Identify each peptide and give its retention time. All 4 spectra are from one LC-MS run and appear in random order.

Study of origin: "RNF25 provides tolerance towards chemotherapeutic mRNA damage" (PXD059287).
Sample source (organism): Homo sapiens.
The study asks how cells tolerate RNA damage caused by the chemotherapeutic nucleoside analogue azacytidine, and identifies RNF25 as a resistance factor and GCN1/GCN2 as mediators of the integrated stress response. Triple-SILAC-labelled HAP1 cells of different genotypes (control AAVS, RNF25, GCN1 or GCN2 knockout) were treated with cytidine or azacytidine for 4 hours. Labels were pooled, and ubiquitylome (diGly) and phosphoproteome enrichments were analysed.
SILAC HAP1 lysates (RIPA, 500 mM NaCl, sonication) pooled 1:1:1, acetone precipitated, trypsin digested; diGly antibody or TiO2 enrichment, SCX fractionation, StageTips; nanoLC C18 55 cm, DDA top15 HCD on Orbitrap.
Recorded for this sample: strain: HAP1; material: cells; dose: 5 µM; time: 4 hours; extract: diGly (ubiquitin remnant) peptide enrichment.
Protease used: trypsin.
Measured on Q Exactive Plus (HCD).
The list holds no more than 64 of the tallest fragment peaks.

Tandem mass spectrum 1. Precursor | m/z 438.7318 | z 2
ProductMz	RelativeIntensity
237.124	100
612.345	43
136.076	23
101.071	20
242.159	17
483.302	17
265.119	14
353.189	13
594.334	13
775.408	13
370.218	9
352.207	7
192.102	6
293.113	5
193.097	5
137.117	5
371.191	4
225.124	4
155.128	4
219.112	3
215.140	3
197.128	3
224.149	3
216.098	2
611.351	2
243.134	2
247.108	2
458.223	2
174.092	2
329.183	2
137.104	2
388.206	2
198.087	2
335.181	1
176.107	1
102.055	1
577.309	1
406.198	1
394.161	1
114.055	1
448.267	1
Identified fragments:
ion	m/z
y_1 +K[+8.0142]	155.128
y_2 +S	242.159
y_3 +Q	370.218
y_4 +L	483.302
y_5 +E	612.345
y_6 +Y	775.408
y_6++	388.206
b_2 +TY	265.119
b_3 +E	394.161
y_1-H2O	137.117
y_2-H2O	224.149
y_3-H2O	352.207
y_3-NH3	353.189
y_5-H2O	594.334
b_2-H2O	247.108
a_2	237.124
QS-H2O internal	198.087
EL-CO internal	215.140
QS internal	216.098
EL-H2O internal	225.124
EL internal	243.134
YE internal	293.113
LQS internal	329.183
ELQ internal	371.191
YEL internal	406.198
ELQS internal	458.223
immonium Q	101.071
immonium E	102.055
immonium Y	136.076
Top candidate: TYELQSK[+8.0142]
Probability: 0.99
Eluted at 23.9 min

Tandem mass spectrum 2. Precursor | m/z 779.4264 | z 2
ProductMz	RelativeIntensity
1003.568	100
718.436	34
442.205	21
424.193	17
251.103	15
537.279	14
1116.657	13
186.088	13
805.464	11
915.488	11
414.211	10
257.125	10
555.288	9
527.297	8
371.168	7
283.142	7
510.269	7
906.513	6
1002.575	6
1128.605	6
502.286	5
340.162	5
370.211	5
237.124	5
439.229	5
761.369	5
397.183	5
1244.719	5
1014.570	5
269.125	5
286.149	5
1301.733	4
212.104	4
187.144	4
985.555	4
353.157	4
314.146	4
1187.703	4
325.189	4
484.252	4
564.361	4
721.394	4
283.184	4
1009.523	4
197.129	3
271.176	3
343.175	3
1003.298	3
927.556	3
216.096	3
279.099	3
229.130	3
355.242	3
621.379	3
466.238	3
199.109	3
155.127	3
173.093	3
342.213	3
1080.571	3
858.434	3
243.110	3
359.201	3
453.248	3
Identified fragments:
ion	m/z
y_1 +K[+8.0142]	155.127
y_3 +GA	283.184
y_6 +PAL	564.361
y_7 +G	621.379
y_8 +P	718.436
y_9 +S	805.464
y_10 +T	906.513
y_11 +P	1003.568
y_11++	502.286
y_12 +L	1116.657
y_13 +A	1187.703
y_14 +G	1244.719
y_15 +G	1301.733
b_3 +GGA	186.088
b_4 +A	257.125
b_5 +G	314.146
b_6 +G	371.168
b_7 +A	442.205
b_8 +L	555.288
y_11-H2O	985.555
b_6-H2O	353.157
b_7-H2O	424.193
b_8-H2O	537.279
a_4	229.130
a_5	286.149
a_6	343.175
a_7	414.211
a_8	527.297
PT internal	199.109
Top candidate: GGAAGGALPTSPGPALGAK[+8.0142]
Probability: 0.99
Eluted at 44.6 min

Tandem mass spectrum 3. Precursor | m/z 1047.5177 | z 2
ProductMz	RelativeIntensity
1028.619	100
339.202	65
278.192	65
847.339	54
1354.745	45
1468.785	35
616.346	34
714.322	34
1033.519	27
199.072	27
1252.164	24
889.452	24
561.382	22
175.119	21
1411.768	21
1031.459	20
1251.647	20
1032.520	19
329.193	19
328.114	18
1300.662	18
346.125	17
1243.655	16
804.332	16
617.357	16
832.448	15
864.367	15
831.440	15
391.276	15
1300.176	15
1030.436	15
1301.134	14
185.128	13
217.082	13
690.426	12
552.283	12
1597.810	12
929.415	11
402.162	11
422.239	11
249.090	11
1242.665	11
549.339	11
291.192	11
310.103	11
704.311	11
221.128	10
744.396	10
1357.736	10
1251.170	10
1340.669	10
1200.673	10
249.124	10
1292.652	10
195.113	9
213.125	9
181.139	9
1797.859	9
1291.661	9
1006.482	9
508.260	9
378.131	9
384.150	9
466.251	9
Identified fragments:
ion	m/z
y_1 +R[+6.0201]	181.139
y_2 +P	278.192
y_3 +I	391.276
y_5 +GL	561.382
y_6 +E	690.426
y_9 +PQL	1028.619
y_11 +GD	1200.673
y_13 +PG	1354.745
y_14 +G	1411.768
y_15 +G	1468.785
b_2 +TF	249.124
a_2	221.128
PQL internal	339.202
TM[+15.9949]E internal	378.131
Top candidate: TFTM[+15.9949]EGGPGGDPQLEGLIPR[+6.0201]
Probability: 0.99
Eluted at 64.9 min

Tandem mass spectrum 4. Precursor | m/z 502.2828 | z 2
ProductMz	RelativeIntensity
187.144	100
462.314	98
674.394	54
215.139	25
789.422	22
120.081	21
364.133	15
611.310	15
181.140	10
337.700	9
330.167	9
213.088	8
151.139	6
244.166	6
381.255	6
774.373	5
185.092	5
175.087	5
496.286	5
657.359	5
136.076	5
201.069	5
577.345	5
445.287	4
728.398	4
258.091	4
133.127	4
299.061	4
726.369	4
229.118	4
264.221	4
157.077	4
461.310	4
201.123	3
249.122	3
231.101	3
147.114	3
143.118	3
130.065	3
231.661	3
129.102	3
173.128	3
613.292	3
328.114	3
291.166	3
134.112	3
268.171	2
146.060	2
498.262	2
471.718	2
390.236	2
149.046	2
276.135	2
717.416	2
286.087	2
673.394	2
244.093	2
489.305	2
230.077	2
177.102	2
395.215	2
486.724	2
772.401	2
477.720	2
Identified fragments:
ion	m/z
y_1 +R[+6.0201]	181.140
y_4 +PAI	462.314
y_4++	231.661
y_5 +D	577.345
y_6 +P	674.394
y_6++	337.700
y_7 +D	789.422
y_7++	395.215
b_2 +TL	215.139
b_3 +D	330.167
y_4-NH3	445.287
y_7-NH3	772.401
a_2	187.144
DP-CO internal	185.092
LD-CO internal	201.123
DP internal	213.088
LD internal	229.118
DPD internal	328.114
Top candidate: TLDPDPAIR[+6.0201]
Probability: 0.95
Eluted at 37.5 min